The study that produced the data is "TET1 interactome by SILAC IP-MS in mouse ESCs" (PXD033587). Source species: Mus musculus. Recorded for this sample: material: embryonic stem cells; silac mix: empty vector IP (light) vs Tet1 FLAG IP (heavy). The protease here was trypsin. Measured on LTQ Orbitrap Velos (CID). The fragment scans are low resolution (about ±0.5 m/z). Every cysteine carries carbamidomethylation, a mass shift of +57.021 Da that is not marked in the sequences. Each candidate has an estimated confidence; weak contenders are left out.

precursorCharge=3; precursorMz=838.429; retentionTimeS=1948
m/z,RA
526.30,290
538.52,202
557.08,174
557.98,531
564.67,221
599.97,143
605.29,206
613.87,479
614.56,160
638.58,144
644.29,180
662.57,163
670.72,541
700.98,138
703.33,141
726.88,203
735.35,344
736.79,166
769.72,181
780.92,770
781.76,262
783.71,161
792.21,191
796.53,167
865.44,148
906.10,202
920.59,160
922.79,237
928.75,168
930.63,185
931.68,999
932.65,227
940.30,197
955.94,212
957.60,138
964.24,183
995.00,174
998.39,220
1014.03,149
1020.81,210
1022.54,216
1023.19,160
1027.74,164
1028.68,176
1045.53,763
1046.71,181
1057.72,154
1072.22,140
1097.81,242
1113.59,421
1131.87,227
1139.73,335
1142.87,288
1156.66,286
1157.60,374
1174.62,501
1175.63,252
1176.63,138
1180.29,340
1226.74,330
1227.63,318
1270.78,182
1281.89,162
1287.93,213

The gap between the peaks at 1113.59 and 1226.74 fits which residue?
Spacing 113.15 -> leucine or isoleucine (L/I), residue mass 113.08.

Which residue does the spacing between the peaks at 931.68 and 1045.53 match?
The gap is 113.85, which matches asparagine (N), residue mass 114.04.

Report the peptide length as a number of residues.
21 residues.

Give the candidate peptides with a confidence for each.
NHMWIFVNALIENPTFDSQTK[Label:13C(6)15N(2)] (99%)

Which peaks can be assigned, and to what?
613.87 = b10++ | 644.29 = y11++ | 670.72 = b11++ | 700.98 = y12++ | 735.35 = b12++ | 736.79 = y13++ | 792.21 = b13++ | 931.68 = y8 | 932.65 = y8 13C | 1045.53 = y9 | 1046.71 = y9 13C | 1113.59 = b9 | 1131.87 = y19++ | 1174.62 = y10 | 1175.63 = y10 13C | 1180.29 = b20++ | 1226.74 = b10 | 1227.63 = b10 13C